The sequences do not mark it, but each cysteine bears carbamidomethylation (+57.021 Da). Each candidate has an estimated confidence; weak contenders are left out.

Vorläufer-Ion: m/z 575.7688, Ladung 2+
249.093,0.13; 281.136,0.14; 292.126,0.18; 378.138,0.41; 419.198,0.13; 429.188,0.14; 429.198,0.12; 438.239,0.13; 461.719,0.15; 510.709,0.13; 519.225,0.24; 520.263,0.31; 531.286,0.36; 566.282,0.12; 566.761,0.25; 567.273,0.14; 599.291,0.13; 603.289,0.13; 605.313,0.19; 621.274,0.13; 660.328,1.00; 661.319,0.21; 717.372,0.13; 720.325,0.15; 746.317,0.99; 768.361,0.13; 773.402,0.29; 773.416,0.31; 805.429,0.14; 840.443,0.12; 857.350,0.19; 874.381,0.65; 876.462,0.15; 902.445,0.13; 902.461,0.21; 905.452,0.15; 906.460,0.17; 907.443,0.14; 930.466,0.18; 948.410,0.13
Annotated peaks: y4 at 531.286, y5 at 660.328, y6 at 773.416, y7 at 902.461, y8^2+ at 520.263, b3 at 378.138, precursor-NH3^2+ at 567.273
Suggested sequence: Q[-17.0265]HEIEELNR
Assignment confidence: fairly confident
PTMs: ammonia loss on Q1
Elemental formula: C48H75N15O18
Error: -16.0 ppm
Backbone bonds with an ion: 5 of 8
Protein match: A-kinase anchor protein 9 (AKAP9, Q99996)
Residues: 168-176
Organism: Homo sapiens
Neutral mass: 1149.523 Da

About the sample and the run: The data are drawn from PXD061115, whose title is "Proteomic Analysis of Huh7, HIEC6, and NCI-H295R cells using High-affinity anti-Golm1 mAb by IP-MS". The biological material was derived from Homo sapiens. Sample details: strain: NCI-H295R; treatment: control IgG pull-down; extract: immunoprecipitation. Enzyme: trypsin. Instrument: Bruker Daltonics timsTOF series.